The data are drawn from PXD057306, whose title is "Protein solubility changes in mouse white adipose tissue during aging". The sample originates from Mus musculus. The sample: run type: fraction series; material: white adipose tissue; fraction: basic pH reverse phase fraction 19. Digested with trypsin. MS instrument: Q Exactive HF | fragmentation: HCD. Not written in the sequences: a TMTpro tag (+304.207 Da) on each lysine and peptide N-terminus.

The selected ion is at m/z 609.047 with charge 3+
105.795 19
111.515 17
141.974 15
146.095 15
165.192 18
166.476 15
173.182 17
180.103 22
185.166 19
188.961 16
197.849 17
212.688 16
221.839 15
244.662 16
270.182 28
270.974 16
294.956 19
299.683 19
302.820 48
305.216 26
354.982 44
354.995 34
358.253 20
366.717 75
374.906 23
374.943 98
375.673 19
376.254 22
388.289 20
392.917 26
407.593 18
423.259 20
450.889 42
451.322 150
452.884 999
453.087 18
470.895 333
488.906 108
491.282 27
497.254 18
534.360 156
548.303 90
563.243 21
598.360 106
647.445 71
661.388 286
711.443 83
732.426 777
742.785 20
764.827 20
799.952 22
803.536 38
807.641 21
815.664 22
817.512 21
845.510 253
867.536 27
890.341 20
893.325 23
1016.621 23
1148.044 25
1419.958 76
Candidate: ADGLAILGVLM[+15.9949]K (secure)
Mods: oxidation on M11
Calculated mass: 1824.1040 Da
Explained intensity: 46%
Order taken from the database: G8-V9
What each peak is:
270.182,LGV internal
299.683,y2^2
305.216,cleaved tag
376.254,b1
451.322,y1
491.282,b2
534.360,y2-64
548.303,b3
598.360,y2
647.445,y3-64
661.388,b4
711.443,y3
732.426,b5
803.536,y5-64
817.512,a6
845.510,b6
867.536,y5